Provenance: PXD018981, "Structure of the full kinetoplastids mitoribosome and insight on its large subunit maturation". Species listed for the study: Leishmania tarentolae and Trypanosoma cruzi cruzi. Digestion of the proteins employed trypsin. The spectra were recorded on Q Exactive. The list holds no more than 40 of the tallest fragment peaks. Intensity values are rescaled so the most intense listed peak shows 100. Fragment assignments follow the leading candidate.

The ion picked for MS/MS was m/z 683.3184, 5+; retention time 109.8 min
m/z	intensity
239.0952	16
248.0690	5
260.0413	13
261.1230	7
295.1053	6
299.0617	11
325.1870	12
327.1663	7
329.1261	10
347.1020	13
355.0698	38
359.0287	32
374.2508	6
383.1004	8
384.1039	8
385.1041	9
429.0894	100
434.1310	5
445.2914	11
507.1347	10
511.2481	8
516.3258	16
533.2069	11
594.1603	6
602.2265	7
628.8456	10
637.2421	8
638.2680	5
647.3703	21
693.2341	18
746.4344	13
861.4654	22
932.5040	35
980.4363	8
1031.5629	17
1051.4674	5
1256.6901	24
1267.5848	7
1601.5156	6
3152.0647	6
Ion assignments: 374.25 is y3 +AKR, 445.29 is y4 +A, 516.33 is y5 +A, 647.37 is y6 +M, 746.43 is y7 +V, 861.47 is y8 +D, 932.50 is y9 +A, 1031.56 is y10 +V, 1256.69 is y12 +PQ, 628.85 is y12^2, 533.21 is b5, 693.23 is b6 +C[+57.0215], 329.13 is b3-H2O, 325.19 is int. PQV, 347.10 is int. C[+57.0215]AD, 507.13 is int. C[+57.0215]ADC[+57.0215]
Rank 1: VSC[+57.0215]ADC[+57.0215]PTPYSKDIEM[+15.9949]ASQPQVADVMAAAKR
Confidence: 90%
Modified residues: carbamidomethylation on C3, carbamidomethylation on C6 and oxidation on M16; Molecular formula: C141H230N40O50S4; Calculated monoisotopic mass: 3411.5567 Da; Error: -0.3 ppm; Species: Leishmania tarentolae